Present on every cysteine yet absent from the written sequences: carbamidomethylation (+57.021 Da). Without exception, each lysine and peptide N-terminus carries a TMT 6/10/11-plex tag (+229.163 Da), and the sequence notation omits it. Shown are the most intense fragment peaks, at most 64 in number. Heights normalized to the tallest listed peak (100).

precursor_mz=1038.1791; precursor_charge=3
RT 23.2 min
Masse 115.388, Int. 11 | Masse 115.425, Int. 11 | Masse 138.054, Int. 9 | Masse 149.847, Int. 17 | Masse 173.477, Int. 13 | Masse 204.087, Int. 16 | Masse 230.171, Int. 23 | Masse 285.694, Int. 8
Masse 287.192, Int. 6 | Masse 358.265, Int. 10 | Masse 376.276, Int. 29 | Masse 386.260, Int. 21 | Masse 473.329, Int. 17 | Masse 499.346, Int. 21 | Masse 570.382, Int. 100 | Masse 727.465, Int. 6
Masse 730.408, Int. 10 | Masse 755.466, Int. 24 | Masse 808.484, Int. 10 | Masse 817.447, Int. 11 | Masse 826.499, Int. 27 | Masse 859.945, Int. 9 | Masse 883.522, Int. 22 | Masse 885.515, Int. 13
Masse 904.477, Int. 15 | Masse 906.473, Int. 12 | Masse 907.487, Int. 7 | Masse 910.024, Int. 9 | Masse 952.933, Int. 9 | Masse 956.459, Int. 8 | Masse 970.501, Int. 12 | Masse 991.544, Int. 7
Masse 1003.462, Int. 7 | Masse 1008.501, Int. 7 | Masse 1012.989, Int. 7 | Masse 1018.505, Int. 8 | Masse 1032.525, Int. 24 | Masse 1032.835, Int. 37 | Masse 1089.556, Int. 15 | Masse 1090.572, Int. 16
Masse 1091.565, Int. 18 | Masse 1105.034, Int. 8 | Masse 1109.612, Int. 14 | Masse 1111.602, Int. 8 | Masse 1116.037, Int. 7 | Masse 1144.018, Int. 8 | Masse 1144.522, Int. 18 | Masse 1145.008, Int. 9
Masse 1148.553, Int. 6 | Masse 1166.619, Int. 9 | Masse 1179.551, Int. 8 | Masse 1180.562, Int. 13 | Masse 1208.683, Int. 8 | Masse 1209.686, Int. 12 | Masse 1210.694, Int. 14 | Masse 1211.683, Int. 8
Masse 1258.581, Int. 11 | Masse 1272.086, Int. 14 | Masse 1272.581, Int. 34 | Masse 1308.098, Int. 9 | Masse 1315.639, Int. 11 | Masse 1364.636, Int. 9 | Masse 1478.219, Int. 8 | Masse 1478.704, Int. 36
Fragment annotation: no ion series assigned
First choice: unassigned
Precursor neutral mass: 3111.515 Da

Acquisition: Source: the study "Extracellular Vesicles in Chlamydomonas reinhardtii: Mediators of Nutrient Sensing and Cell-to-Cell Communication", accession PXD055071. The sample comes from Chlamydomonas reinhardtii. The study examines extracellular vesicles released by the green microalga Chlamydomonas reinhardtii at different growth stages and under nitrogen depletion. EV proteomes were compared across logarithmic growth, nitrogen depletion and plateau (stationary) stage cultures, each in triplicate. Recorded for this sample: material: extracellular vesicles from culture medium. The protease here was trypsin. Instrument and fragmentation method: Orbitrap Fusion, HCD.